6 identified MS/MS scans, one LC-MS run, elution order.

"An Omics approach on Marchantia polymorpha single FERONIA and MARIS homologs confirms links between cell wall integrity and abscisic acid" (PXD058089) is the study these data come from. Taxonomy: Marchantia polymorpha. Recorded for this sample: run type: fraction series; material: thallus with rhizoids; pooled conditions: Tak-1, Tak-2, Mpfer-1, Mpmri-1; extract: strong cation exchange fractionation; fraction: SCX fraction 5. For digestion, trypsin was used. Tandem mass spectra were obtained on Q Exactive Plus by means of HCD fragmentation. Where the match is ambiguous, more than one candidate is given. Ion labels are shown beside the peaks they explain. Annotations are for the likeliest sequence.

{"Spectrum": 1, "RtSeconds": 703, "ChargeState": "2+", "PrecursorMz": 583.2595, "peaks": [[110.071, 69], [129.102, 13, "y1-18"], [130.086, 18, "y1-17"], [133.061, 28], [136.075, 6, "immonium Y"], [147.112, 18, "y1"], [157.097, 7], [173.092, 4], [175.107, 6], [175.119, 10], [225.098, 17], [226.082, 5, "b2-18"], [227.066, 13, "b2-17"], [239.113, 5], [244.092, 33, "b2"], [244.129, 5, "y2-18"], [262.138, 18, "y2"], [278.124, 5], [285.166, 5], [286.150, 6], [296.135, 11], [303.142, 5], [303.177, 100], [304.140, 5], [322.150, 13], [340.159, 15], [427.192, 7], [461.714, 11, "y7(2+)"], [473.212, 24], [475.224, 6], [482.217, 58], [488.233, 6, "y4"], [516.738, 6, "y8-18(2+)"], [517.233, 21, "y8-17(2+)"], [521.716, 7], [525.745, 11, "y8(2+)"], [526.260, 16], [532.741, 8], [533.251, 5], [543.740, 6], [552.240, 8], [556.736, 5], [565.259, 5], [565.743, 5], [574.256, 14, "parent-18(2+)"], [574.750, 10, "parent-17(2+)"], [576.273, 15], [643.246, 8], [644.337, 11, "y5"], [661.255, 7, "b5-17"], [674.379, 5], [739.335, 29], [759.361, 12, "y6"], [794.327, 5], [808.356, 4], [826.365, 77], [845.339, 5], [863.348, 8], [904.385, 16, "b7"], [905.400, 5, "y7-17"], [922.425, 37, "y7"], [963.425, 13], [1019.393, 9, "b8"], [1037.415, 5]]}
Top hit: DQYDRPEDK (confident)
Mass error: -0.2 ppm; Bond coverage: 7 of 8; From protein: Calcineurin-like phosphoesterase domain-containing protein (AXG93_412s1290, A0A176VMY8); Protein's organism: Marchantia polymorpha

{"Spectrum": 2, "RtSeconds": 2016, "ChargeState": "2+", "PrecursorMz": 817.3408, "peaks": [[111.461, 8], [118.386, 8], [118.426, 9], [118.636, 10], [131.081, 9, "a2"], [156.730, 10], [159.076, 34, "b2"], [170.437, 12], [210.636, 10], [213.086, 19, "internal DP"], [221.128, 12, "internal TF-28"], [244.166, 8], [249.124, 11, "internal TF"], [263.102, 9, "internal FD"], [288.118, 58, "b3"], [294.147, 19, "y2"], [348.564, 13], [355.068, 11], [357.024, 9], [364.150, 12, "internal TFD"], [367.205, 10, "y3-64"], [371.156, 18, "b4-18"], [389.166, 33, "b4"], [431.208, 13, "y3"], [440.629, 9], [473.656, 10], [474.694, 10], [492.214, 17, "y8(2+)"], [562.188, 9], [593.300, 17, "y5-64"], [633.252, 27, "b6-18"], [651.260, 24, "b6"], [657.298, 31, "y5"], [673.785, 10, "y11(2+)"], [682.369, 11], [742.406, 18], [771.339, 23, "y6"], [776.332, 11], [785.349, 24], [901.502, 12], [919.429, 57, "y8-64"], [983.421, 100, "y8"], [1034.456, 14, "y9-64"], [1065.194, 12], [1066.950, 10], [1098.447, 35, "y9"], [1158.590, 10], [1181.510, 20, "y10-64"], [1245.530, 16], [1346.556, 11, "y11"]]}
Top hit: TGETFDPDNPEHM[+15.9949]K (confident)
Mass error: -3.4 ppm; Bond coverage: 9 of 13

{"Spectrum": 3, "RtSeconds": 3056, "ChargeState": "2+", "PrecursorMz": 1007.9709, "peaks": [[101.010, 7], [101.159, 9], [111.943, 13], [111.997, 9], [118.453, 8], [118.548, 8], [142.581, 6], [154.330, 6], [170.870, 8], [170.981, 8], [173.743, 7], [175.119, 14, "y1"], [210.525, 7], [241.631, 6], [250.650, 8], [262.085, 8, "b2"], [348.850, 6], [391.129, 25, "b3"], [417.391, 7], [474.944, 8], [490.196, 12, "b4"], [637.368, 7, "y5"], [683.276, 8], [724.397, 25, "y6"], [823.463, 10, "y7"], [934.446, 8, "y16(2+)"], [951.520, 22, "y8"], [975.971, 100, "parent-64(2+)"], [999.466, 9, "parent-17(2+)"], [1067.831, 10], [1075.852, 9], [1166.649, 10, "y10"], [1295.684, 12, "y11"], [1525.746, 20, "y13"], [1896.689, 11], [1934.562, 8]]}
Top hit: M[+15.9949]NEVDDESKQVSYTVVR (confident)
Mass error: -2.0 ppm; Bond coverage: 11 of 16; From protein: Uncharacterized protein (AXG93_1409s1230, A0A176WKT2); Protein's organism: Marchantia polymorpha

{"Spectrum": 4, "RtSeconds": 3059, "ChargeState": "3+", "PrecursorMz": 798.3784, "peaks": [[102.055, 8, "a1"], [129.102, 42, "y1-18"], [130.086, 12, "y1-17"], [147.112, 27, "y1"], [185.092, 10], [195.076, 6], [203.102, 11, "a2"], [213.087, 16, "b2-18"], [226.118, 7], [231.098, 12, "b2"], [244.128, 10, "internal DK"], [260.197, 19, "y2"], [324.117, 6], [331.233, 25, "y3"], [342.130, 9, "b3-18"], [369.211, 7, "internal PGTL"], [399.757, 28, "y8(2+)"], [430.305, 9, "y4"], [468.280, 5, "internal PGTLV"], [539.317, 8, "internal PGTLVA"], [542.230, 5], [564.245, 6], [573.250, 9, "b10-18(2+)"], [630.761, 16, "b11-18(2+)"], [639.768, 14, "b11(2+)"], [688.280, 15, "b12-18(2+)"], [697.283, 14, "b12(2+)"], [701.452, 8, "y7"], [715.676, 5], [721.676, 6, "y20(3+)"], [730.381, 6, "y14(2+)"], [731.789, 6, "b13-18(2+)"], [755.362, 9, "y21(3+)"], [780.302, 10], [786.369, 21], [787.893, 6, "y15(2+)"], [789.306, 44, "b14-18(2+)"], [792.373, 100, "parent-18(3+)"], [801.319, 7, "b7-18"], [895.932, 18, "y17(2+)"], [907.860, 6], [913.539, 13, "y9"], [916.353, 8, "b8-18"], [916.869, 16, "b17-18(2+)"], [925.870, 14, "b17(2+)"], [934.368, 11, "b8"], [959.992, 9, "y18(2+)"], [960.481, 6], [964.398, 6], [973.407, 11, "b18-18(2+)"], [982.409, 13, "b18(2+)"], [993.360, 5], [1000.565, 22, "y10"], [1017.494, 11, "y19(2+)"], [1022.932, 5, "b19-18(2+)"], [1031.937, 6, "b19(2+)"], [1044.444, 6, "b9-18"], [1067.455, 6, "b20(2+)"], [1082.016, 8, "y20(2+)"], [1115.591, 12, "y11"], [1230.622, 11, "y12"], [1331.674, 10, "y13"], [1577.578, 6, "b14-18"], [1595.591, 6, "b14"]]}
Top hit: ETEDKSEDKTDDSDPGTLVALK (confident)
Mass error: +0.2 ppm; Bond coverage: 19 of 21

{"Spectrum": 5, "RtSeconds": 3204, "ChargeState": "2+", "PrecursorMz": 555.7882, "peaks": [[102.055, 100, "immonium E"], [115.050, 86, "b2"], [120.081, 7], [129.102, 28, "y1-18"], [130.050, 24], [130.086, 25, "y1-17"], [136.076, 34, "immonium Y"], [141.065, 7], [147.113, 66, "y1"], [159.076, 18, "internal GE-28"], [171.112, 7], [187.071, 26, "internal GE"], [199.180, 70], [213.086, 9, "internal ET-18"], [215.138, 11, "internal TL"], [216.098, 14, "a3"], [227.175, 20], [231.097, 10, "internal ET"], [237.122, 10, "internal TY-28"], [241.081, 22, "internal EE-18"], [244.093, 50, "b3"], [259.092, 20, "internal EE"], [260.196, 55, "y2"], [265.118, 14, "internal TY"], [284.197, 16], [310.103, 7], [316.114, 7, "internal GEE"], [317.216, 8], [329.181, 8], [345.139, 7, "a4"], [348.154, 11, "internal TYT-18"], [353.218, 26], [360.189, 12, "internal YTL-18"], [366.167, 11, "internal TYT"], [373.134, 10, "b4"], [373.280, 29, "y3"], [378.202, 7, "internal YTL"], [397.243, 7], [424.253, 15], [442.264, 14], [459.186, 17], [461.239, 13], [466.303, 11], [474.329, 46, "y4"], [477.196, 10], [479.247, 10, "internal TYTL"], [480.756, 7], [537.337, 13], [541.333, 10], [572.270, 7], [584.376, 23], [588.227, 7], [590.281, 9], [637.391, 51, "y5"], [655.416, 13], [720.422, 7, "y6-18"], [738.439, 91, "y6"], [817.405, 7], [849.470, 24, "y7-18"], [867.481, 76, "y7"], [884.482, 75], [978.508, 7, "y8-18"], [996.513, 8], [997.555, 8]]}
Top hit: GGEETYTLLK (confident)
Mass error: +1.3 ppm; Bond coverage: 8 of 9
Probably co-isolated: IIGGDAPGIVAK (2+, m/z 555.83): 227.18: b2; 284.20: b3; 317.22: y3; 584.38: y6; 655.42: y7; 884.48: y10

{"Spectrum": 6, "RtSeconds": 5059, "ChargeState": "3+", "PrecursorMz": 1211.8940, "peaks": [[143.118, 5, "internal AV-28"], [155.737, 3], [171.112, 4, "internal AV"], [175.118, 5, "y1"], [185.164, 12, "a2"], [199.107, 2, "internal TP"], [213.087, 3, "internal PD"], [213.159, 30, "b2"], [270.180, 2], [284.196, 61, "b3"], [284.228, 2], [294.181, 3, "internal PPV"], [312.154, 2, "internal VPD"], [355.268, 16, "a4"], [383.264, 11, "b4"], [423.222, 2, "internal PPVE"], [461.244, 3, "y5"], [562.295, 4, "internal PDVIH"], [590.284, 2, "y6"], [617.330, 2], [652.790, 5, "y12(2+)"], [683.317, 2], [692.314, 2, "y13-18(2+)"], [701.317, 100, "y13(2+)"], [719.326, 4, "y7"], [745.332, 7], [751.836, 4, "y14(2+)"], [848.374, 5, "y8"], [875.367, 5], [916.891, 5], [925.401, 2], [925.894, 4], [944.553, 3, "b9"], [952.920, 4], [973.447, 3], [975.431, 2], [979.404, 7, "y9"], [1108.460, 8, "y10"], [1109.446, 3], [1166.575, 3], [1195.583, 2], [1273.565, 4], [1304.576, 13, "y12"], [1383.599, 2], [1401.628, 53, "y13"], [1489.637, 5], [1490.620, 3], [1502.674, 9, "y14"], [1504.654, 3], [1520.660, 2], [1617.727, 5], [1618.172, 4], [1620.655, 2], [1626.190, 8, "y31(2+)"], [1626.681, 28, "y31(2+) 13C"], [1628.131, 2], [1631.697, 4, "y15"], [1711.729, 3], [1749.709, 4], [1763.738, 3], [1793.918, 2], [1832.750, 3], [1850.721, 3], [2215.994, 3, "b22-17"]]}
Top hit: VLAVPDVIHPGAADNADTDMETPPVEMEEESGAAR (fairly confident)
Mass error: -0.2 ppm; Bond coverage: 15 of 34; From protein: SAM domain-containing protein (AXG93_115s1890, A0A176W5Z2); Protein's organism: Marchantia polymorpha